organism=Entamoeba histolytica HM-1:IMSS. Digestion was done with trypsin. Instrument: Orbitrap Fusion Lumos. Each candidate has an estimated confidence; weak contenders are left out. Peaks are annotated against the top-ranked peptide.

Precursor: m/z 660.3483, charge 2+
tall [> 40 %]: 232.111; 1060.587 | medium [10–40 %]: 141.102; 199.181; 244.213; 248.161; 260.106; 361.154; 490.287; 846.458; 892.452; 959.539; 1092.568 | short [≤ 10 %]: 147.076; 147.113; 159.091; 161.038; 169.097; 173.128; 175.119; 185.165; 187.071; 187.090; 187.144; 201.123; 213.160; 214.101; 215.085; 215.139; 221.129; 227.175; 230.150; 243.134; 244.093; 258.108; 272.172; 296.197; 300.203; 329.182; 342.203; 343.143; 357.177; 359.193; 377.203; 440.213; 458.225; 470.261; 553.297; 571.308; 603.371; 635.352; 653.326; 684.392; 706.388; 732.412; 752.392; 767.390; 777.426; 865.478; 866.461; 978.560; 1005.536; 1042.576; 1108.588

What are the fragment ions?
147.113: y1 +K
248.161: y2 +T
377.203: y3 +E
490.287: y4 +I
603.371: y5 +L
732.412: y6 +E
846.458: y7 +N
959.539: y8 +L
1060.587: y9 +T
260.106: b2 +C[Carbamidomethyl]V
361.154: b3 +T
230.150: y2-H2O
359.193: y3-H2O
1042.576: y9-H2O
343.143: b3-H2O
232.111: a2
173.128: int(VT-CO)
187.144: int(TL-CO)
201.123: int(VT)
215.139: int(TL)
243.134: int(EL)
244.093: int(NE)
329.182: int(TLN)
357.177: int(LNE)
458.225: int(TLNE)
470.261: int(LNEL)

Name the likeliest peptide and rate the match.
C[Carbamidomethyl]VTLNELIETK, 99%
Likely also present: LISIDAATYVPR, charge 2, m/z 659.87; its peaks: y1 175.119, b2 227.175, y2 272.172, y5 635.352, b7 684.392, y6 706.388, y7 777.426, y8 892.452, y9 1005.536, y10 1092.568